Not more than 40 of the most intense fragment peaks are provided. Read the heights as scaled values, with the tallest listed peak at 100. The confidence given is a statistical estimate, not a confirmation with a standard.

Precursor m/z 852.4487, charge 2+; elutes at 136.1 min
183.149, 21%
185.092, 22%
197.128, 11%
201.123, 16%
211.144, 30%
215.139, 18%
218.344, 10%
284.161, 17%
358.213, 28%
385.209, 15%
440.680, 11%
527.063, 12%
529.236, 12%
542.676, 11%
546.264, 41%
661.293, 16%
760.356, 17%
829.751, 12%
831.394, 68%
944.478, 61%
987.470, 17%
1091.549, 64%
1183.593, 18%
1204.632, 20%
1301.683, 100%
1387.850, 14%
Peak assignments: 546.264 y5; 661.293 y6; 760.356 y7; 831.394 y8; 944.478 y9; 1091.549 y10; 1204.632 y11; 1301.683 y12; 201.123 b2; 529.236 y5-NH3; 284.161 b3-H2O; 385.209 b4-H2O; 183.149 int(PL-CO); 211.144 int(PL); 358.213 int(PLF)
Rank 1: LSTTPLFIAVDQEGGR
Confidence: confident, 99%
Alternative assignments: none close
Modifications: none | Formula: C75H122N20O25 | Monoisotopic mass: 1702.8890 Da | Mass error: -3.6 ppm | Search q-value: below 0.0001 | Protein match: Glycosyl hydrolase, family 3 (CT0090, Q8KG78) | Organism: Chlorobaculum tepidum | Residues the ladder does not order: L1-S2, Q12-R16

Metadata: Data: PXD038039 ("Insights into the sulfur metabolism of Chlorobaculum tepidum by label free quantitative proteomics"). The origin of the sample is Chlorobaculum tepidum TLS. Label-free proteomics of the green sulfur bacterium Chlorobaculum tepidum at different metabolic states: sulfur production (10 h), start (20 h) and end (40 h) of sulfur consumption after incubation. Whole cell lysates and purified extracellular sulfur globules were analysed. Conditions of this sample: material: whole cell lysate; time: 40 hours post incubation. Cleaved with trypsin. Peptide fragmentation: HCD.